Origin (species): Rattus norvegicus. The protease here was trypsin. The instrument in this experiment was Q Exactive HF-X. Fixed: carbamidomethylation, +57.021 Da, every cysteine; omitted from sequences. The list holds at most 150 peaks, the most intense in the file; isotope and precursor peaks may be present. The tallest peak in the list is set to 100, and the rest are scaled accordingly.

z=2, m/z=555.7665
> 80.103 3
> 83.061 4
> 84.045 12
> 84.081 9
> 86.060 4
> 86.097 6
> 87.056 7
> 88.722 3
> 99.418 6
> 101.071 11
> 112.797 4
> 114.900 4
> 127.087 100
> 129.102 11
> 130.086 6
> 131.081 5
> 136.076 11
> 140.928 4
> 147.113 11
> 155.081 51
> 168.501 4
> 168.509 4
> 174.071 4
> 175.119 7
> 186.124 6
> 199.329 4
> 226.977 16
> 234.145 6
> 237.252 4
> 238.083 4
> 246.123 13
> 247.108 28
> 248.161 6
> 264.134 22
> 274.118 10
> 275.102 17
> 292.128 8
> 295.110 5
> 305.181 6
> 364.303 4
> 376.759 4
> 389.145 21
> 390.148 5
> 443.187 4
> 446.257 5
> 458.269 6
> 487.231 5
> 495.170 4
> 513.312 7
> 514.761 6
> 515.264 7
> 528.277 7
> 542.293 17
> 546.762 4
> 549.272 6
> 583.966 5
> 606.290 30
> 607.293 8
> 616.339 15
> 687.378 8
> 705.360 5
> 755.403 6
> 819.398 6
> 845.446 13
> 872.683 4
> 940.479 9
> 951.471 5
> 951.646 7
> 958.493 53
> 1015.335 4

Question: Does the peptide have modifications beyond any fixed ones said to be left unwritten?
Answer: Yes. Mods: oxidation on M7.

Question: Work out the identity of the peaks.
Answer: y1 (147.113), y2 (234.145), y3 (305.181), y5 (549.272), y6 (606.290), y7 (705.360), y8 (819.398), b2 (292.128), y1-H2O (129.102), y1-NH3 (130.086), y6-CH4SO (542.293), y8-CH4SO (755.403), b2-H2O (274.118), b2-NH3 (275.102), b3-NH3 (389.145), b4-H2O (487.231), a1 (101.071), a2 (264.134), precursor-H2O++ (546.762), imm Q-NH3 (84.045), imm K-NH3 (84.081), imm N (87.056), imm Y (136.076), b3-NH3 13C (390.148), y6 13C (607.293)

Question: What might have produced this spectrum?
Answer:
  QYNVGPM[+15.9949]ASK	99%

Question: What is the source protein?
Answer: Fibronectin (Fn1, P04937), residues 1040 to 1049.

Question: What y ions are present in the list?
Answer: y1, y2, y3, y5, y6, y7 and y8.

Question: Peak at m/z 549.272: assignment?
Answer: m/z 549.272 represents y5, namely the last 5 residues (PMASK), charge 1+.